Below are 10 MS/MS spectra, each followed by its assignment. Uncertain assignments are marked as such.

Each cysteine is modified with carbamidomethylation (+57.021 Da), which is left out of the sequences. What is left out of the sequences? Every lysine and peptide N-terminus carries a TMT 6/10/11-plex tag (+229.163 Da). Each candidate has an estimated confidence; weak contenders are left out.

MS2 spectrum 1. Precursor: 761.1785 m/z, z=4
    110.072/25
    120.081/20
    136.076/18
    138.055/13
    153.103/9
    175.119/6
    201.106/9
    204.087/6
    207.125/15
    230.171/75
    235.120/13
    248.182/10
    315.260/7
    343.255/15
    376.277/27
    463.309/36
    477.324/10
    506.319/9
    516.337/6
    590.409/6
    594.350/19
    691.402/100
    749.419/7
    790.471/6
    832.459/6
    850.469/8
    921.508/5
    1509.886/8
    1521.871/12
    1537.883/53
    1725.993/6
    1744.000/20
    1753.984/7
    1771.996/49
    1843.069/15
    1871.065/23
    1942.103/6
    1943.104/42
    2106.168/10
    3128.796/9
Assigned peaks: 376.277 y1 +K | 463.309 y2 +S | 594.350 y3 +M | 691.402 y4 +P | 790.471 y5 +V | 343.255 b1 +I | 506.319 b2 +Y | 749.419 b4 +WG | 850.469 b5 +T | 921.508 b6 +A | 1537.883 b10 | 1771.996 b12 +PH | 1871.065 b13 +V | 1942.103 b14 +A | 832.459 b5-H2O | 1753.984 b12-H2O | 315.260 a1 | 1509.886 a10 | 1744.000 a12 | 1843.069 a13 | 207.125 int. PH-CO | 235.120 int. PH | 516.337 int. TGK | 110.072 immonium H | 120.081 immonium F | 136.076 immonium Y | 230.171 tag ion
Best hit: IYWGTATTGKPHVAYFVPMSK (prob. 99%)
Modified residues: only the fixed ones
Theoretical neutral mass: 3040.6817 Da
Error: +1.0 ppm
Bonds covered: 14 of 20

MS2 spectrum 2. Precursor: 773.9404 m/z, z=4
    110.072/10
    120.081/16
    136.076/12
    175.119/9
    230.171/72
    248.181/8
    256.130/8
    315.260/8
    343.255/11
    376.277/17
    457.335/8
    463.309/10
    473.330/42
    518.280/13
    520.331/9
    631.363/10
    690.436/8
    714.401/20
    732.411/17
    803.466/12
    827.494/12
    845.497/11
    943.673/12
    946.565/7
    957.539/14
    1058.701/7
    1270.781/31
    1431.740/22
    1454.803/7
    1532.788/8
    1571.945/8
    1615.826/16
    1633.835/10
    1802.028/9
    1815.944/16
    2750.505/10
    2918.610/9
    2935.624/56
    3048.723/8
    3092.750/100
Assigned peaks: 376.277 y1 +K | 463.309 y2 +S | 520.331 y3 +G | 803.466 y5 +PW | 1454.803 y11 | 2750.505 y20 | 343.255 b1 +I | 315.260 a1 | 3092.750 precursor | 120.081 immonium F | 136.076 immonium Y | 230.171 tag ion
Best hit: IFSAYIKEVEERPAPTPWGSK (prob. 90%)
Modified residues: only the fixed ones
Theoretical neutral mass: 3091.7315 Da
Error: +0.3 ppm
Bonds covered: 6 of 20

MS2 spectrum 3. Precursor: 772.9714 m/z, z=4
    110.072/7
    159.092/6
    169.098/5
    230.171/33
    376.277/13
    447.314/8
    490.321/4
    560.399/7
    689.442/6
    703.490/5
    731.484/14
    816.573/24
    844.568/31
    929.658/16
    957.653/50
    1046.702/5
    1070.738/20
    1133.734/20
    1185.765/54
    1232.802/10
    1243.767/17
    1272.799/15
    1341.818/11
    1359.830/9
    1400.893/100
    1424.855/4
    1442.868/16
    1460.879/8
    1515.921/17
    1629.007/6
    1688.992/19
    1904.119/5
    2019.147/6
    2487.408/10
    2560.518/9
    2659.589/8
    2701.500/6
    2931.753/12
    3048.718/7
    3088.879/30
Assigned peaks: 376.277 y1 +K | 447.314 y2 +A | 560.399 y3 +L | 689.442 y4 +E | 1046.702 y5 +K | 1133.734 y6 +S | 1232.802 y7 +V | 1400.893 y9 +PA | 1515.921 y10 +D | 1629.007 y11 +I | 1904.119 y14 +SST | 2019.147 y15 +D | 731.484 b3 +KGS | 844.568 b4 +L | 957.653 b5 +L | 1070.738 b6 +I | 1185.765 b7 +D | 1272.799 b8 +S | 1359.830 b9 +S | 1460.879 b10 +T | 1688.992 b12 +ID | 1341.818 b9-H2O | 1442.868 b10-H2O | 703.490 a3 | 816.573 a4 | 929.658 a5 | 3088.879 precursor | 169.098 int. PA | 230.171 tag ion
Best hit: KGSLLIDSSTIDPAVSKELAK (prob. 99%)
Modified residues: only the fixed ones
Theoretical neutral mass: 3087.8566 Da
Error: -0.0 ppm
Bonds covered: 17 of 20

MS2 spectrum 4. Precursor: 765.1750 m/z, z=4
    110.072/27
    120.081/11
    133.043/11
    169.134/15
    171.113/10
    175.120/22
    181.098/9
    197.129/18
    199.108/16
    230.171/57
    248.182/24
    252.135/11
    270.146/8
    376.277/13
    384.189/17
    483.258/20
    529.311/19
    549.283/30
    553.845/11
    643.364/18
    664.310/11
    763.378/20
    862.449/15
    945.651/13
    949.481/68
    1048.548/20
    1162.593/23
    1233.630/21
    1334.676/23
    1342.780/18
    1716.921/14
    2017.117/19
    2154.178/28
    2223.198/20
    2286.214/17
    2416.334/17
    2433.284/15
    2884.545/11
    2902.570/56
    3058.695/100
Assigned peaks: 175.120 y1 +R | 643.364 b5 | 1342.780 b10 | 230.171 tag ion
Best hit: GAAVDGGKLDVGNAEVKLEEENR (prob. 60%)

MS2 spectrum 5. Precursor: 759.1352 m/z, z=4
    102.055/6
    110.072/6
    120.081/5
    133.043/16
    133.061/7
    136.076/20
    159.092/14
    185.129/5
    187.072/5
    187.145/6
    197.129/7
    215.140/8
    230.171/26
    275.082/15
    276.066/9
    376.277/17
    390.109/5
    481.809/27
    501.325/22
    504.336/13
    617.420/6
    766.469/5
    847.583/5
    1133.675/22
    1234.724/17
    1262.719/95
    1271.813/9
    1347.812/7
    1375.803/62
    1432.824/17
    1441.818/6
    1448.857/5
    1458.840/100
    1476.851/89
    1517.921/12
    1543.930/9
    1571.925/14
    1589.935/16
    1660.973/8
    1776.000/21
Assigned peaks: 376.277 y1 +K | 504.336 y2 +Q | 617.420 y3 +L | 501.325 b3 +GLT | 766.469 b6 +PPA | 102.055 immonium E | 136.076 immonium Y | 159.092 immonium W | 230.171 tag ion
Best hit: GLTPPASYNLDDDQAAWENELQK (prob. 60%)

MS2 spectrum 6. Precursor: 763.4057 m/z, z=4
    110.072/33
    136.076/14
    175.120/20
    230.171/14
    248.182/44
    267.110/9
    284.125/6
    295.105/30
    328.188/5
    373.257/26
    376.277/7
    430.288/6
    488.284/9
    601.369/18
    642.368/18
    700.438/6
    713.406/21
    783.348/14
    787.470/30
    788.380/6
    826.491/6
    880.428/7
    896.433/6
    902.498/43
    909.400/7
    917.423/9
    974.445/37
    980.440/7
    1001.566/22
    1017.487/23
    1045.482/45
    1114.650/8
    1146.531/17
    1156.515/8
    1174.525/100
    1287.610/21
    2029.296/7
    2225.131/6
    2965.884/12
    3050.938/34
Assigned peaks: 175.120 y1 +R | 783.348 y7 | 896.433 y8 +L | 2225.131 y18 | 430.288 b2 +LS | 642.368 b4 +PD | 713.406 b5 +A | 826.491 b6 +I | 230.171 tag ion
Best hit: LSPDAIPGKWTSQDSLLGMEFSGR (prob. 90%)
Modified residues: only the fixed ones
Theoretical neutral mass: 3049.5949 Da
Error: -0.4 ppm
Bonds covered: 7 of 23

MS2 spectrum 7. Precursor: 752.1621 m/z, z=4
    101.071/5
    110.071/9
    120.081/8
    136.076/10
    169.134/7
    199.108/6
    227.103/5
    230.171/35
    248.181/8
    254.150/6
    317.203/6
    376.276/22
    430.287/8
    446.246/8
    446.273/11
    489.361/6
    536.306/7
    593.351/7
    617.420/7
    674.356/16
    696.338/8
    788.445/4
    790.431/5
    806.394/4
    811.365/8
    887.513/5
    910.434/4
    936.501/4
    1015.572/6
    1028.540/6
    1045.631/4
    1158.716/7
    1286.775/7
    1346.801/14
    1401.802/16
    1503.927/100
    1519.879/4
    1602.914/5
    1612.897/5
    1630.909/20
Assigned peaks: 376.276 y1 +K | 536.306 y2 +C | 696.338 y3 +C | 811.365 y4 +D | 910.434 y5 +V | 1045.631 b5 | 1158.716 b6 +L | 1286.775 b7 +Q | 1401.802 b8 +D | 1630.909 b10 +TQ | 1612.897 b10-H2O | 1602.914 a10 | 254.150 int. PVG | 101.071 immonium Q | 230.171 tag ion
Best hit: ELKESLQDTQPVGVLVDCCK (prob. 99%)
Modified residues: only the fixed ones
Theoretical neutral mass: 3004.6182 Da
Error: +0.4 ppm
Bonds covered: 10 of 19

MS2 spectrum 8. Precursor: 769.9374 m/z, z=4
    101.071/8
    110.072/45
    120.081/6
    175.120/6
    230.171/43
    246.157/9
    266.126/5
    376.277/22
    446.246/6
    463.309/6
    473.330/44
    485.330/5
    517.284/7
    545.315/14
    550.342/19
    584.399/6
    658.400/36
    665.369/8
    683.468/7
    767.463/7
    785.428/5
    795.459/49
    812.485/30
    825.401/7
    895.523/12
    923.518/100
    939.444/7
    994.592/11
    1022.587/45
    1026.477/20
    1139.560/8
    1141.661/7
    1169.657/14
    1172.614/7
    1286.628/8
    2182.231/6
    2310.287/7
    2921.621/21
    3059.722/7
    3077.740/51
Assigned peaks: 376.277 y1 +K | 473.330 y2 +P | 517.284 b3 +ATD | 101.071 immonium Q | 110.072 immonium H | 120.081 immonium F | 230.171 tag ion
Best hit: ATDKSFVEKVMQEQGTHPK (prob. 60%)

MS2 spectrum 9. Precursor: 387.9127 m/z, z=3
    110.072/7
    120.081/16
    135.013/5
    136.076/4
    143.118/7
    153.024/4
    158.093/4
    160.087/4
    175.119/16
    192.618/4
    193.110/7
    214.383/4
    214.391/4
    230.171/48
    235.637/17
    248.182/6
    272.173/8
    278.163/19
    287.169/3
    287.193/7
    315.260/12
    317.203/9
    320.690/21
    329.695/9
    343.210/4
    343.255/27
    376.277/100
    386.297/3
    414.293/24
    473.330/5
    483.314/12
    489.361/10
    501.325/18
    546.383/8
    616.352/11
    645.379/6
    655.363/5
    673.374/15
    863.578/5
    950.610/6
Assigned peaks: 376.277 y1 +K | 489.361 y2 +L | 546.383 y3 +G | 343.255 b1 +I | 414.293 b2 +A | 501.325 b3 +S | 616.352 b4 +D | 673.374 b5 +G | 483.314 b3-H2O | 655.363 b5-H2O | 315.260 a1 | 386.297 a2 | 473.330 a3 | 645.379 a5 | 230.171 tag ion
Best hit: IASDGLK (prob. 99%)
Modified residues: only the fixed ones
Theoretical neutral mass: 1160.7171 Da
Error: -0.7 ppm
Bonds covered: 6 of 6

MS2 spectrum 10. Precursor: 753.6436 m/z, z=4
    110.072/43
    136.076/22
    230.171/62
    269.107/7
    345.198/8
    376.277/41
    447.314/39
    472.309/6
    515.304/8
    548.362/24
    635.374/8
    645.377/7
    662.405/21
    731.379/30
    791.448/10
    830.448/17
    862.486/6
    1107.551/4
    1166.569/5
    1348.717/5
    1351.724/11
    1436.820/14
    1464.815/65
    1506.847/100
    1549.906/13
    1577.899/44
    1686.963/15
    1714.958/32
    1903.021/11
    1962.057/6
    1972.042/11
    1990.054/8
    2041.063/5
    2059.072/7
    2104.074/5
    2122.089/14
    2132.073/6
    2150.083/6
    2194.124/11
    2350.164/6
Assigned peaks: 376.277 y1 +K | 447.314 y2 +A | 548.362 y3 +T | 662.405 y4 +N | 791.448 y5 +E | 862.486 y6 +A | 1166.569 y9 +GSC | 345.198 b1 +D | 515.304 b3 +GL | 731.379 b5 +TD | 830.448 b6 +V | 1107.551 b8 +YN | 1464.815 b9 +K | 1577.899 b10 +I | 1714.958 b11 +H | 1903.021 b13 +MG | 1990.054 b14 +S | 2150.083 b15 +C | 2350.164 b17 +AE | 645.377 y4-NH3 | 1972.042 b14-H2O | 2132.073 b15-H2O | 1436.820 a9 | 1549.906 a10 | 1686.963 a11 | 1962.057 a14 | 2122.089 a15 | 269.107 int. HM | 472.309 int. NK | 635.374 int. YNK | 110.072 immonium H | 136.076 immonium Y | 230.171 tag ion
Best hit: DGLTDVYNKIHMGSCAENTAK (prob. 99%)
Modified residues: only the fixed ones
Theoretical neutral mass: 3010.5461 Da
Error: -0.3 ppm
Bonds covered: 17 of 20

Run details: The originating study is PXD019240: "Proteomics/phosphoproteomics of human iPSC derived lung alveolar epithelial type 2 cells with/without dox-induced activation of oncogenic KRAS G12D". The specimen is from Homo sapiens. Peptides were produced with trypsin as the protease. Which instrument? Q Exactive HF-X. Where isotope peaks gave a fragment's charge, it was converted to its singly charged m/z.